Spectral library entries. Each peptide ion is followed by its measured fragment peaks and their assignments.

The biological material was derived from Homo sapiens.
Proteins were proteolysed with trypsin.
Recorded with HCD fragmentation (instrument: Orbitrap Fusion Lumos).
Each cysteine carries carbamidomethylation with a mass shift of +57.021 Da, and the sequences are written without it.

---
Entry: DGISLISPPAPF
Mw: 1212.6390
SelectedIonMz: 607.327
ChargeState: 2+
mz: [86.094,86.097,101.071,102.055,120.081,122.081,129.102,136.062,136.076,147.113,149.045,157.097,167.056,173.129,178.254,185.092,195.113,201.123,221.085,225.043,227.023,239.082,239.095,258.146,263.139,266.150,268.129,281.051,282.145,286.140,294.181,295.103,299.062,313.114,325.188,326.209,353.182,355.162,373.171,381.216,423.221,431.229,440.251,450.236,458.262,468.245,486.256,511.569,528.281,555.278,571.345,573.287,599.340,615.314,666.384,668.361,686.372,688.973,788.437,838.427,901.517,933.513,951.509,1095.781]
intensity: [26,300,39,36,102,64,36,106,73,26,95,42,89,44,647,57,41,101,277,303,50,27,344,51,1000,233,30,52,46,96,26,166,151,42,41,34,255,218,79,33,28,39,47,34,46,170,124,26,669,51,34,39,56,121,40,31,43,25,38,31,29,51,39,30]
ion: [null,"immonium L/I",null,null,"immonium F",null,null,null,null,null,null,"internal SP-CO",null,"internal IS-CO",null,"internal SP","internal PP","internal IS",null,null,null,null,null,"a3+","y2+","internal PPA","b3-H2O+",null,"internal SPP","b3+",null,null,null,null,null,null,"internal SPPA","b4-H2O+","b4+",null,null,"y4+",null,null,"a5+","b5-H2O+","b5+",null,"y5+",null,"a6+",null,"b6+","y6+",null,"b7-H2O+","b7+",null,null,null,null,null,"b10+",null]
Match confidence: 99%

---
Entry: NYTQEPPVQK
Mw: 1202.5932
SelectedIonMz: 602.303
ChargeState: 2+
mz: [88.039,101.071,110.071,129.102,130.086,136.076,146.060,147.113,169.133,175.119,178.251,178.261,191.082,212.103,214.082,230.114,231.097,233.092,244.166,250.119,257.161,258.109,258.145,260.197,261.087,261.159,265.118,266.186,275.171,278.114,294.182,317.125,325.186,328.199,329.161,341.219,343.162,359.156,361.151,362.135,379.162,422.240,428.228,440.251,471.163,471.293,488.248,489.209,550.333,568.345,584.357,584.788,585.317,593.298,636.262,679.376,697.388,780.390,807.434,808.421,825.446,908.483,926.493,1099.539]
intensity: [42,25,29,44,38,181,51,84,22,120,77,43,30,31,22,92,22,87,63,623,55,28,49,24,68,30,24,22,81,224,51,29,24,32,32,320,33,63,69,32,64,91,21,67,38,110,26,21,26,1000,31,23,57,27,30,109,150,30,45,125,114,27,406,64]
ion: [null,"immonium Q",null,"y1-H2O+","y1-NH3+","immonium Y",null,"y1+",null,null,null,null,null,"internal TQ-H2O",null,"internal TQ",null,null,null,"a2+","y2-H2O+","internal QE","y2-NH3+",null,"b2-NH3+",null,"internal YT",null,"y2+","b2+","internal PPV",null,"internal PVQ",null,null,null,null,"internal TQE","b3-H2O+","b3-NH3+","b3+","internal PPVQ",null,null,null,"y4+",null,"b4-H2O+",null,"y5+",null,null,null,"p-H2O++","b5+","y6-H2O+","y6+",null,"y7-H2O+","y7-NH3+","y7+","y8-H2O+","y8+",null]
Match confidence: 99%